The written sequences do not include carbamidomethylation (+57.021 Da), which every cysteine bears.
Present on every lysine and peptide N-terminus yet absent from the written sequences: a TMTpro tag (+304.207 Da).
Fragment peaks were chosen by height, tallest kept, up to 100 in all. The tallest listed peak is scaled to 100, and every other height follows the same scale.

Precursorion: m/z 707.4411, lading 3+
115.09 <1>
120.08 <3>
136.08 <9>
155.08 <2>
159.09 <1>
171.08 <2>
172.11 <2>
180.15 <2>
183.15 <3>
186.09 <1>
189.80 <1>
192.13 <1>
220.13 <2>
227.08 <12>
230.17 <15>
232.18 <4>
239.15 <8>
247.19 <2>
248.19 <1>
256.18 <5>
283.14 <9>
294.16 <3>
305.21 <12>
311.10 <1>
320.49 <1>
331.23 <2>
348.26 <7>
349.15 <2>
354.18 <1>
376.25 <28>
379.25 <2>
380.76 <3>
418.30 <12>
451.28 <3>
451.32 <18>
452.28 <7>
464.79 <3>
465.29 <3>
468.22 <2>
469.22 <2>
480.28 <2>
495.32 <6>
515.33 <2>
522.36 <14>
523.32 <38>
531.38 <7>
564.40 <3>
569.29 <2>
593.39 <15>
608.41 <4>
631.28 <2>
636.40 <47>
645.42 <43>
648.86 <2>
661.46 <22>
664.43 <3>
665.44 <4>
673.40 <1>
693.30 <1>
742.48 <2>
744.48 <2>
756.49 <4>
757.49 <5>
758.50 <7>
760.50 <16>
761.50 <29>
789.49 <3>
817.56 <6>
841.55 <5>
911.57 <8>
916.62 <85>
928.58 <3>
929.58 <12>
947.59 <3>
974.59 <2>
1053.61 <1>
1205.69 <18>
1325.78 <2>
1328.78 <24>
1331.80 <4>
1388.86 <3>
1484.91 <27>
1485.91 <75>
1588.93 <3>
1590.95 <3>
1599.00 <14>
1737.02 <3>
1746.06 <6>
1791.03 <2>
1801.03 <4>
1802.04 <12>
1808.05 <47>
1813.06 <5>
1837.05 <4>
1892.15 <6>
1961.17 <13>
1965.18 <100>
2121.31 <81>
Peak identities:
  120.08 immonium F
  305.21 cleaved tag
  331.23 y3++
  348.26 a1
  376.25 b1
  451.32 y1
  495.32 a2
  523.32 b2
  564.40 y2
  569.29 int PGSLVD
  608.41 a3
  636.40 b3
  661.46 y3
  817.56 y4
  916.62 y5
  1484.91 y11
ID: AFLPGSLVDVRPIK
Conf.: 99%
Lower-ranked matches: nothing close
Molecular formula: C87[13C]14H168N20[15N]4O24; Precursor mass error: +0.0 ppm; Residues whose order the peaks leave open: P4-D9

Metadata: Proteins were subjected to digestion with trypsin. Instrument of acquisition: Orbitrap Exploris 480. Note that fragments of known charge are reported as if singly charged.